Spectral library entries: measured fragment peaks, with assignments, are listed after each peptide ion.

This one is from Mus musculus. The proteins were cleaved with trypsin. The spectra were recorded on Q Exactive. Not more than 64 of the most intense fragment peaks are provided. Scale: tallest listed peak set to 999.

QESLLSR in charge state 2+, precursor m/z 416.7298
100.113: 460
101.071: 140 a1
102.056: 80 E immonium
104.053: 70
110.072: 410
115.087: 40
120.081: 100
129.066: 60
129.102: 200
130.087: 80
131.082: 40
136.076: 90
147.077: 50
147.113: 150
158.092: 50 y1-NH3
159.077: 70
173.128: 180 int SL-CO
175.072: 50
175.119: 230 y1
183.150: 50
187.144: 50
190.082: 50
191.066: 130
195.077: 100
199.181: 659 int LL-CO
201.124: 100 int SL
204.134: 140
212.103: 160
213.087: 110
227.175: 260 int LL
230.114: 130 a2
241.081: 110 b2-NH3
245.125: 50 y2-NH3
248.160: 60
258.109: 50 b2
262.151: 400 y2
286.194: 60
304.152: 80
319.162: 120
361.246: 50
375.235: 569 y3
395.194: 60
398.146: 140
407.725: 999 prec-H2O(2+)
432.245: 350
488.320: 150 y4
546.285: 110
575.352: 559 y5
659.372: 50
704.395: 100 y6
How sure: 99%

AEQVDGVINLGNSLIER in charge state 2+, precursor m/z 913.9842
136.076: 539
173.092: 120 a2
175.119: 180 y1
201.087: 260 b2
228.134: 100 int QV
233.092: 130
258.108: 90 int EQ
262.151: 360
272.124: 70 int VDG
278.113: 250
283.141: 70
304.161: 130 y2
329.145: 739 b3
343.161: 150 int QVD
400.223: 80 y3-NH3
417.249: 90 y3
428.214: 120 b4
472.204: 60 int EQVD
482.218: 70
543.242: 60 b5
600.263: 160 b6
617.364: 70 y5
671.334: 90 a7
699.330: 210 b7
731.405: 80 y6
788.426: 579 y7
794.986: 70
805.425: 70 y15-NH3(2+)
851.524: 160
901.510: 280 y8
907.815: 90
909.548: 90
966.059: 170
1015.550: 859 y9
1023.580: 400
1039.540: 60 b10
1075.620: 60
1080.120: 270
1128.640: 999 y10
1130.650: 170
1187.670: 130
1222.670: 70
1227.700: 120 y11
1231.180: 220
1284.730: 490 y12
1293.690: 60
1399.760: 719 y13
1498.820: 210 y14
How sure: 99%

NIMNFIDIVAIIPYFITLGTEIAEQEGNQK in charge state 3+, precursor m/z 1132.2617
233.128: 170 int PY-CO
261.123: 290 int PY
284.197: 90 int IVA
359.176: 90 b3
399.223: 90 int DIVA
408.192: 480 int PYF
446.236: 280 y4
493.280: 110
512.308: 160
521.277: 240 int IPYF
530.778: 110
575.276: 230 y5
604.317: 260
620.285: 280 b5
622.330: 120
625.394: 120
703.337: 210 y6
717.404: 180
733.369: 130 b6
735.415: 130
832.378: 360 y7
848.386: 200
903.416: 519 y8
944.454: 140 b8-NH3
961.478: 230 b8
1011.000: 110 y18-NH3(2+)
1016.500: 400 y9
1018.500: 120
1043.530: 110 b9-NH3
1060.550: 250 b9
1076.050: 90 y19(2+)
1114.560: 140 b10-NH3
1145.540: 210 y10
1228.640: 90
1244.670: 350 b11
1246.590: 300 y11
1286.580: 150 y12-NH3
1303.610: 999 y12
1305.620: 150
1357.760: 180 b12
1416.690: 200 y13
1517.740: 340 y14
1630.840: 120 y15
2020.970: 150 y18-NH3
2039.010: 410
How sure: 99%

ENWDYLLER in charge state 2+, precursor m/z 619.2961
100.113: 170
101.072: 140
102.055: 220 a1
110.072: 120
120.081: 230
129.102: 150
130.065: 350
136.076: 270 Y immonium
143.118: 60
147.113: 70
159.092: 879 W immonium
175.119: 509 y1
181.061: 80
187.087: 60
187.144: 519
199.071: 130
209.056: 100
215.139: 150
223.108: 230
226.082: 360 b2-H2O
229.155: 90
244.093: 360 b2
251.102: 90
262.150: 130
285.086: 90
302.114: 110 int WD
304.161: 290 y2
344.120: 70
367.140: 70
384.165: 100
395.132: 90
412.162: 120 b3-H2O
417.245: 609 y3
475.227: 180
489.239: 140 y7-NH3(2+)
510.162: 100
527.190: 200 b4-H2O
530.330: 609 y4
588.309: 140
601.776: 100
676.713: 80
682.388: 140
689.358: 350
693.393: 909 y5
794.978: 80
802.439: 90
808.419: 999 y6
994.498: 569 y7
How sure: 99%

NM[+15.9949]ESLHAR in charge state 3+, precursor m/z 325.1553
102.055: 20 E immonium
110.072: 400 H immonium
111.056: 40
120.081: 30
129.066: 30
129.102: 110
129.111: 20
130.086: 30
136.039: 80
139.050: 150
164.035: 20
170.092: 40
171.077: 20
173.128: 30
175.119: 110 y1
181.061: 130
192.111: 280 y3(2+)
195.088: 20
198.087: 20 b2-CH4SO
229.131: 20 y2-NH3
246.156: 450 y2
248.653: 40 y4(2+)
251.067: 30
262.085: 30 b2
265.083: 20
269.136: 50
272.463: 80
274.811: 30
278.468: 190
284.143: 739
286.469: 300
288.155: 20
292.472: 999
298.147: 180
301.631: 40
304.136: 80
314.136: 30
347.685: 410 y6-H2O(2+)
357.190: 40
361.681: 70
383.214: 230 y3
496.299: 80 y4
583.329: 90 y5
768.937: 20
887.734: 20
923.772: 20
How sure: 99%